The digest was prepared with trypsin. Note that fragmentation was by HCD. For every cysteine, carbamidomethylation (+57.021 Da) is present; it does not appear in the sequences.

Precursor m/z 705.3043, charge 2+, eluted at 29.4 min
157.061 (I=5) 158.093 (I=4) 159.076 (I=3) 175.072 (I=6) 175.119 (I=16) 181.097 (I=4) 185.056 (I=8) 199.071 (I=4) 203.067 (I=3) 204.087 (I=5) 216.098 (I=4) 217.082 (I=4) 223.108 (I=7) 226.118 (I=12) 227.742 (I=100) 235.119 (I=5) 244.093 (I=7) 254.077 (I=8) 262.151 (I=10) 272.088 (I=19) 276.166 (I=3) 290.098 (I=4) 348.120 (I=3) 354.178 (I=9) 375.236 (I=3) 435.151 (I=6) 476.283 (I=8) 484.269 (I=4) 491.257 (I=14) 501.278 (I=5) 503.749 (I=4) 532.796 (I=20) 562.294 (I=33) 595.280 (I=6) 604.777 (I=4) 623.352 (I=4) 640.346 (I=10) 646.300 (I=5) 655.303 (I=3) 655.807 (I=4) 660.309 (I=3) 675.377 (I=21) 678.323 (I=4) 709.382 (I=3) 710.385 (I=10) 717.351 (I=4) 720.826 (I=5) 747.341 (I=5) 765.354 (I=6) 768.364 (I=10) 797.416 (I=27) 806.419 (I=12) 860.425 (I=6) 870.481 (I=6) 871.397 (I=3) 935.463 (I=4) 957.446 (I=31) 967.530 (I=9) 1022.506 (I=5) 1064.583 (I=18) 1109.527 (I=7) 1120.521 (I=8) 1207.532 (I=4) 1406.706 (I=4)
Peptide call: DSSYCSSFTISR
ID confidence: 0.99
Other candidates: none found
Precursor mass error: +0.8 ppm | Precursor neutral mass: 1408.594 Da | Residues the ladder does not order: D1-S2
Identified fragments: 158.09 is y1-NH3 | 175.07 is a2 | 175.12 is y1 | 185.06 is b2-H2O | 203.07 is b2 | 262.15 is y2 | 272.09 is b3-H2O | 290.10 is b3 | 375.24 is y3 | 435.15 is b4-H2O | 476.28 is y4 | 623.35 is y5 | 710.39 is y6 | 797.42 is y7 | 957.45 is y8 | 1207.53 is y10